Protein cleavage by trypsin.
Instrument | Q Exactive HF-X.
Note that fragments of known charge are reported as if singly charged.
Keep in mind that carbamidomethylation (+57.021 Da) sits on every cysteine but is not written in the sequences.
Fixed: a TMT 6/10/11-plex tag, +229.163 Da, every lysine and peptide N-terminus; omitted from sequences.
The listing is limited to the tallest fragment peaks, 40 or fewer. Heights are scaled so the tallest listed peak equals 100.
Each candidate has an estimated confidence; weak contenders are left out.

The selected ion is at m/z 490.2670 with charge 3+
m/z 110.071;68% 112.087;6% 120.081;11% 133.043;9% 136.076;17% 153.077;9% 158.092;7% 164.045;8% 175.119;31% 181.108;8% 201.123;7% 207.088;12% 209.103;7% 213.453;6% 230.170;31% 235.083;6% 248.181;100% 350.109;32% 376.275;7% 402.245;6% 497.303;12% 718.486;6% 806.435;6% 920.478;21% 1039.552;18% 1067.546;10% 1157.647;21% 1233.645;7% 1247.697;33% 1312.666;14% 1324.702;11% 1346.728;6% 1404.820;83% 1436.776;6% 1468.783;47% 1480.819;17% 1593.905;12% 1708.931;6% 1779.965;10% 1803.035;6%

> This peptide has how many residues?
A total of 9 residues.

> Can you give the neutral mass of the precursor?
A neutral mass of 1467.779 Da follows from (m/z − 1.00728) × 3.

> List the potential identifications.
RQYENFINR (0.99)

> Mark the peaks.
1468.78: parent
230.17: cleaved tag
175.12: y1
920.48: b5
1039.55: a6
136.08: immonium Y
497.30: b2-NH3
120.08: immonium F
1067.55: b6
158.09: y1-NH3
112.09: immonium R-NH3
806.44: b4
402.25: y3

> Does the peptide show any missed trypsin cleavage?
Missed cleavage count: 1; located after R1.

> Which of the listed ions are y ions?
y1 and y3.